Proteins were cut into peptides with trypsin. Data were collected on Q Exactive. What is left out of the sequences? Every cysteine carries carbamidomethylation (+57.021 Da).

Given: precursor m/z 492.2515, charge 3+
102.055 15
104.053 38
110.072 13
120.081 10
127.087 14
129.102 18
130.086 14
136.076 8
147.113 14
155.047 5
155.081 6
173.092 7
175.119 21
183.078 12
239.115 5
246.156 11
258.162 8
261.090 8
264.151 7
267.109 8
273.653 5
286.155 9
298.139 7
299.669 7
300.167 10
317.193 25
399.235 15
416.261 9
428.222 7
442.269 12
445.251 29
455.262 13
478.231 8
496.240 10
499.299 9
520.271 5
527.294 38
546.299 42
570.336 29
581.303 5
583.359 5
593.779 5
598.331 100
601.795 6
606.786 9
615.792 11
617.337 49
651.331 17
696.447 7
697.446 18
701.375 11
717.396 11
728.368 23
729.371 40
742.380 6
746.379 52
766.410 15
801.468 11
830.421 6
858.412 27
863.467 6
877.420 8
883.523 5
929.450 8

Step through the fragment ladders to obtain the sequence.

In neutral form, the 3+ precursor at m/z 492.2515 has a mass of 1473.733 Da.

y series read C-terminus first; origin at water plus a proton (19.018):
y1 175.119: +156.101 = R
y2 246.156: +71.037 = A
y3 317.193: +71.037 = A
y4 445.251: +128.058 = Q
y5 546.299: +101.048 = T
y6 617.337: +71.038 = A
y7 746.379: +129.042 = E
y8 877.420: +131.041 = M
What remains between the final y ion and the whole peptide (MH+)? 597.32 = an open gap

b-ion ladder, read starting at the N-terminus, from a single proton (1.007):
b 399.235: +398.228 = an open gap
b 527.294: +128.059 = Q
b 598.331: +71.037 = A
b 729.371: +131.040 = M
b 858.412: +129.041 = E
b 929.450: +71.038 = A

Result: (398.228 Da)QAMEATQAAR, incomplete where a mass is shown.

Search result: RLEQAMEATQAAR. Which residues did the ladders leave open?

398.228: RLE, 398.228 by calculation
The peptide's calculated mass is 1473.736 Da.

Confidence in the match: 0.99
Fragment annotation: 175.119 [y1], 246.156 [y2], 317.193 [y3], 445.251 [y4], 546.299 [y5], 273.653 [y5²⁺], 617.337 [y6], 746.379 [y7], 877.420 [y8], 399.235 [b3], 527.294 [b4], 264.151 [b4²⁺], 598.331 [b5], 299.669 [b5²⁺], 729.371 [b6], 858.412 [b7], 929.450 [b8], 300.167 [y3-NH3], 428.222 [y4-NH3], 728.368 [y7-H2O], 127.087 [b2-NH3²⁺], 581.303 [b5-NH3], 606.786 [b11-NH3²⁺], 499.299 [a4], 570.336 [a5], 701.375 [a6], 830.421 [a7], 155.081 [int AT-H2O], 173.092 [int AT], 261.090 [int ME], 102.055 [E immonium], 104.053 [M immonium]